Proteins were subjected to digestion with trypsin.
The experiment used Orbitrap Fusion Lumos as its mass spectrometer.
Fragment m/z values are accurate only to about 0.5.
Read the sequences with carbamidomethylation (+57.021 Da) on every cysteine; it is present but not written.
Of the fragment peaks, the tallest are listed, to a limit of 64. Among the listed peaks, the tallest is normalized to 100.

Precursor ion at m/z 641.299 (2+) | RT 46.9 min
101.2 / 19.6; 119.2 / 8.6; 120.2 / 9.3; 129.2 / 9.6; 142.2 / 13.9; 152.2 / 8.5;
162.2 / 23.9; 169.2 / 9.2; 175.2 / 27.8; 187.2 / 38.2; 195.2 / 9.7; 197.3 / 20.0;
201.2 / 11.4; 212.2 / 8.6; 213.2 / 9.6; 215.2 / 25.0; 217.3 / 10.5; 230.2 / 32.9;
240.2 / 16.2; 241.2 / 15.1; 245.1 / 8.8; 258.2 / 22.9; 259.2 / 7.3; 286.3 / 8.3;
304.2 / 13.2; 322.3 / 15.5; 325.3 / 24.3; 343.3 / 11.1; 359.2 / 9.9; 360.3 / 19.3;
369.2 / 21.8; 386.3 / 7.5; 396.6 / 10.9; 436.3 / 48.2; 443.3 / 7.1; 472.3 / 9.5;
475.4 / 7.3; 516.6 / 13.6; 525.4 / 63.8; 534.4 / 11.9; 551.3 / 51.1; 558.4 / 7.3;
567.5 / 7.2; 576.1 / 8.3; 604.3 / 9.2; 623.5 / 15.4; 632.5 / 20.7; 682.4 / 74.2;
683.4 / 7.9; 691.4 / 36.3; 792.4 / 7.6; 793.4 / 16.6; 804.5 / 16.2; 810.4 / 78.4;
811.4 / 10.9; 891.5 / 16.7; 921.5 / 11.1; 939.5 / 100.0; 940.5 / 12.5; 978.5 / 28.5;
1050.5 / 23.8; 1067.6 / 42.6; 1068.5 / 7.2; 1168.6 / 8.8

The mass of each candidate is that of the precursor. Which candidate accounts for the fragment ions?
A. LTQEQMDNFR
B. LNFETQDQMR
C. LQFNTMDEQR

It is A, LTQEQMDNFR. Matches among the b and y ions: 13 for A, 2 for B and 3 for C.

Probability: 0.99
What each peak is: y1 +R 175.2 | y2 +F 322.3 | y3 +N 436.3 | y4 +D 551.3 | y5 +M 682.4 | y6 +Q 810.4 | y7 +E 939.5 | y8 +Q 1067.6 | y9 +T 1168.6 | b2 +LT 215.2 | b3 +Q 343.3 | b4 +E 472.3 | y2-H2O 304.2 | y6-H2O 792.4 | y6-NH3 793.4 | y7-H2O 921.5 | y8-NH3 1050.5 | y8-H2O^2+ 525.4 | b2-H2O 197.3 | b3-H2O 325.3 | a2 187.2 | y4-NH3 or y8^2+ 534.4 | precursor-H2O^2+ 632.5 | imm. F 120.2 | y5 isotope 683.4 | y6 isotope 811.4 | y7 isotope 940.5 | y8 isotope 1068.5